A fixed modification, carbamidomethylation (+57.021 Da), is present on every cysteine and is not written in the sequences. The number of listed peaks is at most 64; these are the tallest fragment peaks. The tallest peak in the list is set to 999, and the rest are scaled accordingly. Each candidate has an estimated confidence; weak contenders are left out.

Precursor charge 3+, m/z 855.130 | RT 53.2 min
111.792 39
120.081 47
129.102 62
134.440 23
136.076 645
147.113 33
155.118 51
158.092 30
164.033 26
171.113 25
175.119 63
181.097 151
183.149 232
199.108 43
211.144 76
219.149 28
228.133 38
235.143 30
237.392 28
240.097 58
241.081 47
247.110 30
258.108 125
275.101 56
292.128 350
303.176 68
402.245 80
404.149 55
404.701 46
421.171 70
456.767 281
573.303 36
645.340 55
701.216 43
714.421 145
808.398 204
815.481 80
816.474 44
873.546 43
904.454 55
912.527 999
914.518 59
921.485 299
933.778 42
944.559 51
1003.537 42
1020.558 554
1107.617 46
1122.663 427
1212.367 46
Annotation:
mz,ion
175.119,y1
303.176,y2
402.245,y3
714.421,y6
815.481,y7
912.527,y8
456.767,y8^2
1122.663,y10
158.092,y1-NH3
904.454,b7-H2O
1003.537,b8-H2O
171.113,internal PT-CO
181.097,internal PT-H2O
183.149,internal PI-CO
199.108,internal PT
211.144,internal PI
228.133,internal VQ
240.097,internal QE-H2O
258.108,internal QE
292.128,internal QY
421.171,internal YQE
136.076,immonium Y
Peptide call: (+42.01)-LAQQYYLVYQEPIPTAQLVQR, probability 90%
Mods: acetylation on the N-terminus
Calculated mass: 2562.3482 Da
Share of listed intensity explained: 66%
Bond coverage: 7 of 20
Precursor neutral mass: 2562.368 Da
Order not shown by the fragments: L1-E11, P12-I13, A16-L18

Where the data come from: The sample was prepared from Homo sapiens. enzyme=trypsin. These are HCD spectra.